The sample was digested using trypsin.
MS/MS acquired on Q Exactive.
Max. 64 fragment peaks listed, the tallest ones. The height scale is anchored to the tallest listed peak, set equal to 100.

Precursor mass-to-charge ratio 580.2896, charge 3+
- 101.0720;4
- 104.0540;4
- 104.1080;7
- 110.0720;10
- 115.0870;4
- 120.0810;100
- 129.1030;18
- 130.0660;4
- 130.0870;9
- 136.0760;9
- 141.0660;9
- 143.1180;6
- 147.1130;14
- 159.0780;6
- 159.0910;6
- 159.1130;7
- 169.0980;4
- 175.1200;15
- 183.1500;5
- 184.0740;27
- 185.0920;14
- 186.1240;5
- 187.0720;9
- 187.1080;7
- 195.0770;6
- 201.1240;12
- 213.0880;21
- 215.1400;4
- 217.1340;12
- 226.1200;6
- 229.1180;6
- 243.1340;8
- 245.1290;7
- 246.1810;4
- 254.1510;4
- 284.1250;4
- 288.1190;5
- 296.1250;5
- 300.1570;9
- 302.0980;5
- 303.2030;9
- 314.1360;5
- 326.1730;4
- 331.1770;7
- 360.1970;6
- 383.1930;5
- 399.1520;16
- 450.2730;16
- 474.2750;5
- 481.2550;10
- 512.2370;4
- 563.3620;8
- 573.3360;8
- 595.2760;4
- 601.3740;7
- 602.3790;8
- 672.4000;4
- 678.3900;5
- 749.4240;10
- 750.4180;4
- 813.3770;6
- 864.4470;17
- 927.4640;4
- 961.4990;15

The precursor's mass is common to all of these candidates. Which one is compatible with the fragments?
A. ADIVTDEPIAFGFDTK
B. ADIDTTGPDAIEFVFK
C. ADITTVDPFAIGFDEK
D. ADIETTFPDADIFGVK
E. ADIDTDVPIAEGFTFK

ADIETTFPDADIFGVK, candidate D. Matches among the b and y ions: 3 for A, 3 for B, 4 for C, 12 for D and 3 for E.

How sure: 99%
Annotated peaks: imm. F (120.0810) | y1-H2O (129.1030) | y1-NH3 (130.0870) | y1 (147.1130) | a2 (159.0780) | int PD-CO (185.0920) | b2 (187.0720) | int DI-CO (201.1240) | int PD (213.0880) | int IE-CO (215.1400) | int FP-CO (217.1340) | int DI (229.1180) | int IE (243.1340) | int FP (245.1290) | y2 (246.1810) | int PDA (284.1250) | b3 (300.1570) | int DAD (302.0980) | y3 (303.2030) | y6-NH3 2+ (331.1770) | int PDAD (399.1520) | y4 (450.2730) | y9 2+ (481.2550) | b5-H2O (512.2370) | y5 (563.3620) | y6 (678.3900) | y7 (749.4240) | y8 (864.4470) | y9 (961.4990)